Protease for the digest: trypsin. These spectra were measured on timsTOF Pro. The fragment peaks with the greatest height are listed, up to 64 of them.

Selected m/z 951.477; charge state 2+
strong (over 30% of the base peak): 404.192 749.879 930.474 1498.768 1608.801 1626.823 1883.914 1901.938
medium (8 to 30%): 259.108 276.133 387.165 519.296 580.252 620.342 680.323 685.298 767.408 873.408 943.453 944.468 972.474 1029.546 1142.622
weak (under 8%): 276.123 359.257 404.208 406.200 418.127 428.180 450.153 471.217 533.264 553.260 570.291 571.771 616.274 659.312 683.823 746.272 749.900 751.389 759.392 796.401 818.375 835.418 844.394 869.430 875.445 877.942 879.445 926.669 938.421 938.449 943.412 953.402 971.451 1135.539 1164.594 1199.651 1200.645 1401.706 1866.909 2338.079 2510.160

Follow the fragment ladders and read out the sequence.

Precursor at m/z 951.477 and 2+, hence neutral mass 1900.939 Da.

y ladder (C-terminus first), start = water + proton (19.018):
y 519.296: +500.278 = an open gap
y 620.342: +101.046 = T
y 767.408: +147.066 = F
y 930.474: +163.066 = Y
y 1029.546: +99.072 = V
y 1142.622: +113.076 = L/I
y 1199.651: +57.029 = G
y 1401.706: +202.055 = possibly D + S (order not shown)
y 1498.768: +97.062 = P
y 1626.823: +128.055 = Q
MH+ minus the last y ion: 275.12 = possibly F + Q, or K + M(+15.99) (order not shown)

b-ion series, N-terminus onward, starting at 1.007 (a proton):
b2 276.133: +275.126 = possibly F + Q, or K + M(+15.99) (order not shown)
b3 404.192: +128.059 = Q
b5 616.274: +212.082 = possibly D + P (order not shown)
b 873.408: +257.134 = possibly A + W, or E + K, or R + T (order not shown)
b 972.474: +99.066 = V
b 1135.539: +163.065 = Y

Across the two ladders, b 616.274 to the complement of y 1401.706: 115.03 = D
Across the two ladders, b 616.274 to the complement of y 1199.651: 87.03 = S

From these steps alone: <gap 275.126>QPDSGLVYFT<gap 500.278>. Read L as L or I.

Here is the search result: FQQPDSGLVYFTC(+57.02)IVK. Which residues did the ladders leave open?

FQ weighs 275.127, for the gap of 275.126.
C(+57.02)IVK weighs 500.278, for the gap of 500.278.
The whole peptide comes to 1900.939 Da, against 1900.939 measured.

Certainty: 0.99
Explained peaks: 259.108 b2-NH3; 276.133 b2; 387.165 b3-NH3; 404.192 b3; 428.180 int. QPDS; 519.296 y4; 616.274 b5; 620.342 y5; 685.298 b6-H2O; 749.879 y13++; 767.408 y6; 869.430 y15-NH3++; 873.408 b8; 877.942 y15++; 930.474 y7; 972.474 b9; 1029.546 y8; 1135.539 b10; 1142.622 y9; 1199.651 y10; 1200.645 y10 iso1; 1401.706 y12; 1498.768 y13; 1608.801 y14-H2O; 1626.823 y14; 1901.938 precursor